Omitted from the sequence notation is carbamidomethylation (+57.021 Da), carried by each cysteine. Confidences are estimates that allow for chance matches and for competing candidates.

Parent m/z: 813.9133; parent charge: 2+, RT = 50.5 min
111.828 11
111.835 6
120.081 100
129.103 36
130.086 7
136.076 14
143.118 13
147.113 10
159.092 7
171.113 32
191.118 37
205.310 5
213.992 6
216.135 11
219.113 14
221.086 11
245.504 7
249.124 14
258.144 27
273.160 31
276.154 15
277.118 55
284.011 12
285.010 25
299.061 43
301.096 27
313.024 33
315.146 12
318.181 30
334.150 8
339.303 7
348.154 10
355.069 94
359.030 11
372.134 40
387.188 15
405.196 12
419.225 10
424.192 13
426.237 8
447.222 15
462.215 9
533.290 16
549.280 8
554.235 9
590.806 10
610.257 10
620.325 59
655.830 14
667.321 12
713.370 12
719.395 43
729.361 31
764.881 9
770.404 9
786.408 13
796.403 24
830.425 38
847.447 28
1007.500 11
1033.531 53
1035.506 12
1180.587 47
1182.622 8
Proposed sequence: VAFEFWQVSKEEK
Certainty: 0.99
Modifications: none
Calculated monoisotopic mass: 1625.8090 Da
Mass error: +1.9 ppm
Backbone bonds with an ion: 11 of 12
Organism: Homo sapiens
Observed mass: 1625.812 Da
Order not fixed by the main ion series: V1-A2
Peak identities:
111.828 11 unassigned
111.835 6 unassigned
120.081 100 Imm-F
129.103 36 y1-H2O
130.086 7 y1-NH3
136.076 14 unassigned
143.118 13 a2
147.113 10 y1
159.092 7 Imm-W
171.113 32 b2
191.118 37 AF-CO internal
205.310 5 unassigned
213.992 6 unassigned
216.135 11 SK internal
219.113 14 AF internal
221.086 11 unassigned
245.504 7 unassigned
249.124 14 FE-CO internal
258.144 27 y2-H2O
273.160 31 unassigned
276.154 15 y2
277.118 55 FE internal
284.011 12 unassigned
285.010 25 unassigned
299.061 43 unassigned
301.096 27 unassigned
313.024 33 unassigned
315.146 12 WQ internal
318.181 30 b3
334.150 8 unassigned
339.303 7 unassigned
348.154 10 AFE internal
355.069 94 unassigned
359.030 11 unassigned
372.134 40 unassigned
387.188 15 y3-H2O
405.196 12 y3
419.225 10 a4
424.192 13 unassigned
426.237 8 unassigned
447.222 15 b4
462.215 9 FWQ internal
533.290 16 y4
549.280 8 unassigned
554.235 9 unassigned
590.806 10 y9²⁺
610.257 10 unassigned
620.325 59 y5
655.830 14 unassigned
667.321 12 b11-H2O²⁺
713.370 12 unassigned
719.395 43 y6
729.361 31 unassigned
764.881 9 unassigned
770.404 9 unassigned
786.408 13 unassigned
796.403 24 unassigned
830.425 38 y7-NH3
847.447 28 y7
1007.500 11 b8
1033.531 53 y8
1035.506 12 unassigned
1180.587 47 y9
1182.622 8 unassigned

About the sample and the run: This sample is of Homo sapiens origin. Cleaved with trypsin. The technique used to fragment the peptides was HCD.